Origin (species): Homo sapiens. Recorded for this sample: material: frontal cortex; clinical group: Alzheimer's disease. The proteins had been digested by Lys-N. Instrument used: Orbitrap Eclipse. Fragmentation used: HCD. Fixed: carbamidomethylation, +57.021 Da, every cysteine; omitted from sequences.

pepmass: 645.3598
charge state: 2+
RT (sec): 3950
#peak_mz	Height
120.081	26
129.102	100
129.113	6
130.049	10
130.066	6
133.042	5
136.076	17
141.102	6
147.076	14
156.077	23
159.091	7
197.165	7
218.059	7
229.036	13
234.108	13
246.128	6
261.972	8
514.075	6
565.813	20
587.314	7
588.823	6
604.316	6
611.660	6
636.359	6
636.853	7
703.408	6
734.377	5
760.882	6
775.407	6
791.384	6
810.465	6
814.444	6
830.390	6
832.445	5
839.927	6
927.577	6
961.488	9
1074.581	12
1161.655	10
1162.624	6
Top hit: KSLEEKIGCLL
Conf.: 90%
Molecular formula: C56H100N14O18S; Calculated mass: 1288.7061 Da; Mass error: -0.8 ppm; Cleavages seen: 4 of 10; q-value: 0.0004; Stretches of unproven order: K1-S2, K6-L11
Fragment assignments: 1074.581 (y9), 961.488 (y8), 587.314 (b5), 636.853 (prec-NH3 2+), 810.465 (b7-H2O), 703.408 (y6), 814.444 (y7-H2O), 636.359 (prec-H2O 2+), 832.445 (y7), 133.042 (imm C(cam))